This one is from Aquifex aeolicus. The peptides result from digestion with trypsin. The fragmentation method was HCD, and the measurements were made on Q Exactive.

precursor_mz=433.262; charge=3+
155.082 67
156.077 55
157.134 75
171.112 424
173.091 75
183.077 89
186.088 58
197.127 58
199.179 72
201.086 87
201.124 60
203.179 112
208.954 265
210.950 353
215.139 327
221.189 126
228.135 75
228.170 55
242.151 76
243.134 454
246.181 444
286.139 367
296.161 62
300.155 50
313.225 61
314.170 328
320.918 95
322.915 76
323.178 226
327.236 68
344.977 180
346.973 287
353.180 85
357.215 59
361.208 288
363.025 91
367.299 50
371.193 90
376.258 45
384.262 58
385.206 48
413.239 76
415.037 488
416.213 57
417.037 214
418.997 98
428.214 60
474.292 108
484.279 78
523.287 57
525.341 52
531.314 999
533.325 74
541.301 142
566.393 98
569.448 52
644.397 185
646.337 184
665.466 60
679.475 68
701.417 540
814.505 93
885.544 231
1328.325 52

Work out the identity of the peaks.
246.181 -> y(2) +VK; 361.208 -> y(3) +D; 474.292 -> y(4) +I; 531.314 -> y(5) +G; 644.397 -> y(6) +L; 701.417 -> y(7) +G; 814.505 -> y(8) +L; 885.544 -> y(9) +A; 171.112 -> b(2) +GI; 413.239 -> b(4) +LE; 484.279 -> b(5) +A; 228.170 -> y(2)-H2O; 228.135 -> int. GLG; 242.151 -> int. ALG; 286.139 -> int. GID; 296.161 -> int. LEA-H2O; 314.170 -> int. LEA; 371.193 -> int. EALG; 385.206 -> int. GIDV

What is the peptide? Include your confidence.
  GILEALGLGIDVK | near certain, 99%

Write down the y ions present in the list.
y2, y3, y4, y5, y6, y7, y8 and y9.

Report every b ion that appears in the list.
b2, b4 and b5.

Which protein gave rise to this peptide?
Probable 2,3-bisphosphoglycerate-independent phosphoglycerate mutase (apgM, O66820), residues 86 to 98.